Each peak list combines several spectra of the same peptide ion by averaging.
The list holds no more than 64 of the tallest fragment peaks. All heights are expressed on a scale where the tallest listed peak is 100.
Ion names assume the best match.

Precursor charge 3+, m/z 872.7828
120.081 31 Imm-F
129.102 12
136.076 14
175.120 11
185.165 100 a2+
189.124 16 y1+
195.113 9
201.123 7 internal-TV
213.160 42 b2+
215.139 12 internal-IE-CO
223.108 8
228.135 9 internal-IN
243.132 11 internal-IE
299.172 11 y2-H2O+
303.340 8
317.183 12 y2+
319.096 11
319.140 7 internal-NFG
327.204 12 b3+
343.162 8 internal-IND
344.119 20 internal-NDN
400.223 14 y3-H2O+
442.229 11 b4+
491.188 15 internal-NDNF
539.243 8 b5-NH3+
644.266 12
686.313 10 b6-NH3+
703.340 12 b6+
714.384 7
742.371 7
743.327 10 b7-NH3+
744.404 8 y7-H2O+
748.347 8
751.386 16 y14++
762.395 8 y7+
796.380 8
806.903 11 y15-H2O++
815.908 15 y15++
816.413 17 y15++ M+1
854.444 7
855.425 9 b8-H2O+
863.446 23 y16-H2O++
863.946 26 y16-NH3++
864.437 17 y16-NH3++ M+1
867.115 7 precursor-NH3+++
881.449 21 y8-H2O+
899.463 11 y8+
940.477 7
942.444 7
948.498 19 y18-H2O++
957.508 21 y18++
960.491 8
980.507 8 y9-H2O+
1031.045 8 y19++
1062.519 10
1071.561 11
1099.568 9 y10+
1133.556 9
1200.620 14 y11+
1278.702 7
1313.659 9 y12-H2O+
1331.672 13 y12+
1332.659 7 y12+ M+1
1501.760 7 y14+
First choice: VINDNFGIIEGLMTTVHATTATQK(ac)
Certainty: almost certain, 99%
PTMs: acetylation on K24 | Elemental formula: C114H186N30O38S | Calculated mass: 2615.3265 Da | Matched intensity: 79% | Bonds covered: 14 of 23

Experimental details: Source species: Escherichia coli. Fragmentation: HCD.